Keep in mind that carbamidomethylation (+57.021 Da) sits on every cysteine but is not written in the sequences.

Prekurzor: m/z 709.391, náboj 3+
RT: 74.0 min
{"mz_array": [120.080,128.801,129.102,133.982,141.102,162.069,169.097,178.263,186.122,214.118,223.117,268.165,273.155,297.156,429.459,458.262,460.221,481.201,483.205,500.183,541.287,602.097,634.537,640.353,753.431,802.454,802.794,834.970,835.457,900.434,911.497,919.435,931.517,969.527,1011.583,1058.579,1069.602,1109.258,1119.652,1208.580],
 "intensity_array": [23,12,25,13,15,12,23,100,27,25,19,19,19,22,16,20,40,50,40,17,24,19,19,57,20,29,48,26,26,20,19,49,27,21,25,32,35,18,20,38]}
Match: TKDLPITEAVFSALVTGHAR (probable)
Modified residues: none
Chemical formula: C95H156N26O29
Intensity explained: 24%
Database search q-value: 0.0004
Protein: Leucine-rich PPR motif-containing protein, mitochondrial (Lrpprc, Q6PB66)
Residues: 224-243
Precursor neutral mass: 2125.151 Da
Interpreted peaks: {"120.080": "F immonium", "458.262": "b4", "541.287": "y5", "640.353": "y6", "753.431": "y7", "834.970": "y16^2", "835.457": "b16-NH3^2", "911.497": "y9", "969.527": "b9", "1058.579": "y10"}

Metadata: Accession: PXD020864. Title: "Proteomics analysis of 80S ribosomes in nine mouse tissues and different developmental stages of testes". The sample comes from Mus musculus. Conditions of this sample: material: kidney; time: adult; extract: 80S ribosome (monosome) proteins. Digested with trypsin. Acquisition: HCD on Orbitrap Fusion Lumos.